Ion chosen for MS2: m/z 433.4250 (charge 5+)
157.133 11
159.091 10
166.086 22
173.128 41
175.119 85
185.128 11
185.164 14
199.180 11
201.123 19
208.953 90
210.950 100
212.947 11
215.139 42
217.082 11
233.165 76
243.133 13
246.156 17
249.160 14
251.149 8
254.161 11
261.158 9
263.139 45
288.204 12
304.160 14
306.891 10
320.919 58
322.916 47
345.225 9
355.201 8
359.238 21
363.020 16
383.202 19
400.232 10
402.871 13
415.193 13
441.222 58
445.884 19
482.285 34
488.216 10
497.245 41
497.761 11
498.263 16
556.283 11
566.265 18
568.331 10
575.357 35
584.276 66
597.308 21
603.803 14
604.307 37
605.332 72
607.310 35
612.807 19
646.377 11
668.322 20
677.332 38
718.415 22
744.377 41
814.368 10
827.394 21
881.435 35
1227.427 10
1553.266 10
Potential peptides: {"RPENSLLEETLHFDHAVR": "99%"}
Molecular formula: C94H147N29O30; Calculated mass: 2162.0869 Da; Explained intensity: 33%; Source protein: U3 small nucleolar ribonucleoprotein protein MPP10 (MPHOSPH10, O00566); Location: 395-412; Protein's organism: Homo sapiens; Neutral mass: 2162.089 Da; Order taken from the database: R1-P2, E9-T10, A16-V17
Fragment matches: y1 (175.119) | y3 (345.225) | y4 (482.285) | y5 (597.308) | y6 (744.377) | y7 (881.435) | y7²⁺ (441.222) | y8²⁺ (497.761) | y10²⁺ (612.807) | y11²⁺ (677.332) | y14³⁺ (556.283) | b2 (254.161) | b3 (383.202) | b4 (497.245) | b5 (584.276) | y10-H2O²⁺ (603.803) | y11-H2O²⁺ (668.322) | b5-H2O (566.265)

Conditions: Source species: Homo sapiens. Experimental condition: material: cultured cells; medium: RPMI 1640 with 10% fetal calf serum. Enzyme: trypsin. Peptide fragmentation: HCD.